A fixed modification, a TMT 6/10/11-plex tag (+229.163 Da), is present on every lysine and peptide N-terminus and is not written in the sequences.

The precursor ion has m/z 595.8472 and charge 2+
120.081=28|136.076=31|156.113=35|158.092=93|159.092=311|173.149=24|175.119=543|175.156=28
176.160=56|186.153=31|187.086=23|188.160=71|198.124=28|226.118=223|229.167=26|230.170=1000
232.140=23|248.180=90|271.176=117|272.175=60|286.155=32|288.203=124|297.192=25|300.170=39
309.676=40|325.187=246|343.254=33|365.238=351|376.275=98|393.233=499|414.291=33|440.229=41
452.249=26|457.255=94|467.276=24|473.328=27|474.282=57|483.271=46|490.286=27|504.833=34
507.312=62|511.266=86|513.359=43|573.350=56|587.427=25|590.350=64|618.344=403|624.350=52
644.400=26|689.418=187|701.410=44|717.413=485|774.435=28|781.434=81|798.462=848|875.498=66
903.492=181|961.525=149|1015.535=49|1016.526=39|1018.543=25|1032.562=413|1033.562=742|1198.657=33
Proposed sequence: YPQVWLR, probability 99%
Chemical formula: C55[13C]4H88N13[15N]O12 | Observed mass: 1189.680 Da
Assigned peaks: 175.119 y1, 288.203 y2, 474.282 y3, 573.350 y4, 701.410 y5, 798.462 y6, 393.233 b1, 490.286 b2, 618.344 b3, 717.413 b4, 903.492 b5, 158.092 y1-NH3, 271.176 y2-NH3, 457.255 y3-NH3, 781.434 y6-NH3, 365.238 a1, 590.350 a3, 689.418 a4, 875.498 a5, 198.124 int PQ-CO, 226.118 int PQ, 272.175 int WL-CO, 286.155 int VW, 300.170 int WL, 325.187 int PQV, 511.266 int PQVW, 624.350 int PQVWL, 136.076 imm. Y, 159.092 imm. W, 230.170 tag ion

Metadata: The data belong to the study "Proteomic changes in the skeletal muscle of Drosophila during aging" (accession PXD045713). Sample from Drosophila melanogaster. Conditions of this sample: run type: fraction series; strain: w1118; material: thorax (skeletal muscle), male; mixed conditions: age 1 week and 8 weeks; fraction: 8. Cleavage enzyme: trypsin. For these measurements the instrument was Orbitrap Fusion and fragmentation was done by HCD.